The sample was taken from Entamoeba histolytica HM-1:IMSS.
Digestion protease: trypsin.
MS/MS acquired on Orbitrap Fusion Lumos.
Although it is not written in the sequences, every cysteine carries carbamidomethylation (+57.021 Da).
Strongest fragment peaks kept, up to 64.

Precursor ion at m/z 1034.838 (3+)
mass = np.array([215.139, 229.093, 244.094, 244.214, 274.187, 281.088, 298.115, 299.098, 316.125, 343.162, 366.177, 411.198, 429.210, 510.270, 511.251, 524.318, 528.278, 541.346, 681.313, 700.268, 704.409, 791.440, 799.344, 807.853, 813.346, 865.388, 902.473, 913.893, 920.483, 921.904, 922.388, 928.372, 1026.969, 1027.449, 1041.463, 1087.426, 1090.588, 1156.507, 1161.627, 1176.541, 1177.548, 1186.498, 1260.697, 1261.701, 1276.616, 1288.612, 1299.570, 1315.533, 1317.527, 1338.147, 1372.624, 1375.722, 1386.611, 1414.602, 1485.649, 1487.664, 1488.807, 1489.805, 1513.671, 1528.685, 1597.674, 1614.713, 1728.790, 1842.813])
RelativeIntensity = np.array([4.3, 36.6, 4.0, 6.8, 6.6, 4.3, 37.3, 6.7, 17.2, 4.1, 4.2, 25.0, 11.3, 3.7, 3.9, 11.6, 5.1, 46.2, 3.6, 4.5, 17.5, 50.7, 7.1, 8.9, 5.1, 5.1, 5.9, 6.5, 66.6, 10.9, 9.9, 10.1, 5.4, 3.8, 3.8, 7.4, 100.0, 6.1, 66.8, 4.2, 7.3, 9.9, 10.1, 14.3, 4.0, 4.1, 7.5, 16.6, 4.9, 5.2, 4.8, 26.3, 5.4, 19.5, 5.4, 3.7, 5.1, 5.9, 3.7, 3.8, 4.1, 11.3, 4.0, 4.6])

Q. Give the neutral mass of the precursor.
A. With 1.00728 as the proton mass, (m/z − 1.00728) × 3 = 3101.492 Da.

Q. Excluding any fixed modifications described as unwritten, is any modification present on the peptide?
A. No, there is none to report.

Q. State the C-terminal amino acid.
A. Arginine [R].

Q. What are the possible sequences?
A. NNSIVCNIGHFDNEIDVAGIESYPGIVR, high, 99%

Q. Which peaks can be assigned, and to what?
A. {"y2": 274.19, "y5": 541.35, "y6": 704.41, "y7": 791.44, "y8": 920.48, "y10": 1090.59, "y11": 1161.63, "y12": 1260.70, "y13": 1375.72, "y14": 1488.81, "b2": 229.09, "b3": 316.13, "b4": 429.21, "b5": 528.28, "b13": 1485.65, "b14++": 807.85, "b16": 1842.81, "b16++": 921.90, "y5-NH3": 524.32, "y8-H2O": 902.47, "b3-H2O": 298.12, "b3-NH3": 299.10, "b4-H2O": 411.20, "b5-H2O": 510.27, "b5-NH3": 511.25, "b14-NH3": 1597.67, "b14-NH3++": 799.34, "int. NE": 244.09, "int. DVAG": 343.16, "y12 isotope": 1261.70, "y14 isotope": 1489.81}

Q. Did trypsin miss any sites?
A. None.

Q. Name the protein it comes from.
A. Adenosylhomocysteinase (EHI_068250, C4LU18), residues 327 to 354.

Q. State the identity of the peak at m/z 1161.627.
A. What appears at m/z 1161.627 is y11, namely the last 11 residues (AGIESYPGIVR), charge 1+.

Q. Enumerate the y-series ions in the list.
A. y2, y5, y6, y7, y8, y10, y11, y12, y13 and y14.